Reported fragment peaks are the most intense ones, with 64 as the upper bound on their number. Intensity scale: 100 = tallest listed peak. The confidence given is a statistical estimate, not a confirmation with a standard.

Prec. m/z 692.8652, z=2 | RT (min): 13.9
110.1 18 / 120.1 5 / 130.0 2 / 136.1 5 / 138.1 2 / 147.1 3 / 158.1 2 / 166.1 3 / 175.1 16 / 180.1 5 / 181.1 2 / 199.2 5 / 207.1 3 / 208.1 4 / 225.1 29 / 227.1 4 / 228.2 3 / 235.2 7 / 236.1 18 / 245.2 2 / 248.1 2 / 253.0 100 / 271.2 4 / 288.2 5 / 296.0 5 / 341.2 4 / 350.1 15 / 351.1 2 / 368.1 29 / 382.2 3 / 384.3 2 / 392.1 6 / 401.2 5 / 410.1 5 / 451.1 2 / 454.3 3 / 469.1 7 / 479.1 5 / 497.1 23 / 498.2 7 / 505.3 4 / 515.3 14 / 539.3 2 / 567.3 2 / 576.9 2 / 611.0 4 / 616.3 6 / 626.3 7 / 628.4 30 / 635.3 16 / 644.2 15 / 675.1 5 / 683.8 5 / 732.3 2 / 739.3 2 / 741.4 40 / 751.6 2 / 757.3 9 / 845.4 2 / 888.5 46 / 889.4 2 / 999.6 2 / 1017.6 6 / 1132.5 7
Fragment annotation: 175.1: y1 +R, 288.2: y2 +I, 401.2: y3 +L, 515.3: y4 +N, 628.4: y5 +I, 741.4: y6 +I, 888.5: y7 +F, 1017.6: y8 +E, 635.3: y10++ +HD, 253.0: b2 +DH, 368.1: b3 +D, 497.1: b4 +E, 644.2: b5 +F, 757.3: b6 +I, 158.1: y1-NH3, 271.2: y2-NH3, 384.3: y3-NH3, 999.6: y8-H2O, 235.2: b2-H2O, 350.1: b3-H2O, 479.1: b4-H2O, 739.3: b6-H2O, 225.1: a2, 469.1: a4, 616.3: a5, 683.8: precursor-H2O++, 110.1: immonium H, 120.1: immonium F, 889.4: y7 isotope
Interpretation: DHDEFIINLIR
Confidence in the match: firm, 99%
Chemical formula: C62H97N17O19; Calculated monoisotopic mass: 1383.7147 Da; Error: +0.9 ppm; Matched intensity: 77%; Bonds covered: 10 of 10; Measured neutral mass: 1383.716 Da

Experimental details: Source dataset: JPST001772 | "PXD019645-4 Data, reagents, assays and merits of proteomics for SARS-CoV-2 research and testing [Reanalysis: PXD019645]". enzyme=trypsin. Analysis was carried out on Orbitrap Fusion Lumos. The fragment scans are low resolution (about ±0.5 m/z).